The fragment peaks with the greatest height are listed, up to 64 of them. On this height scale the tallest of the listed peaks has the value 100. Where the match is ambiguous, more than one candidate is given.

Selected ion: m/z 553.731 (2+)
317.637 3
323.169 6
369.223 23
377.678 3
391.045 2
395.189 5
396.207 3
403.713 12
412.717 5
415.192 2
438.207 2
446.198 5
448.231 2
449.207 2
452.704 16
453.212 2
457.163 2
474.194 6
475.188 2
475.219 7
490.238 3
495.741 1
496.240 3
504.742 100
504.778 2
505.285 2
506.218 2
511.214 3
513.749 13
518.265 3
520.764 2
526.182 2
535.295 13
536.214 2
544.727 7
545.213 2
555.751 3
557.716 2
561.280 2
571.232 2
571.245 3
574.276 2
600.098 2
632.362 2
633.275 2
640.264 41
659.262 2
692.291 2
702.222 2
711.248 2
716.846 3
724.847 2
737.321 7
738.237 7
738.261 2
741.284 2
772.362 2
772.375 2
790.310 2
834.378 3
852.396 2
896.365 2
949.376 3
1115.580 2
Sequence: SDDRPS[Phospho]PPR - 99%
Formula: C41H68N15O19P | Monoisotopic mass: 1105.4554 Da | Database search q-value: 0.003 | Protein: RNA-binding protein 10 (RBM10, P98175) | Species: Homo sapiens | Observed mass: 1105.447 Da | Specificity: one end was not made by the enzyme | Order not fixed by the main ion series: S1-D2, P7-R9
Peaks accounted for: 369.22: y3 +PPR, 536.21: y4 +S[Phospho], 633.28: y5 +P, 395.19: y6^2+ +R, 452.70: y7^2+ +D, 474.19: b4, 571.25: b5 +P, 738.24: b6 +S[Phospho], 535.30: y5-H3PO4, 403.71: y7-H3PO4^2+, 457.16: b4-NH3, 640.26: b6-H3PO4, 737.32: b7-H3PO4, 834.38: b8-H3PO4, 446.20: a4, 504.74: prec-H3PO4^2+, 544.73: prec-H2O^2+, 545.21: prec-NH3^2+

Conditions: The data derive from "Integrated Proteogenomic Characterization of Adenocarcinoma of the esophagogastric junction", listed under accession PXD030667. This sample is of Homo sapiens origin. Proteolysis was carried out with trypsin. The instrument was autoflex.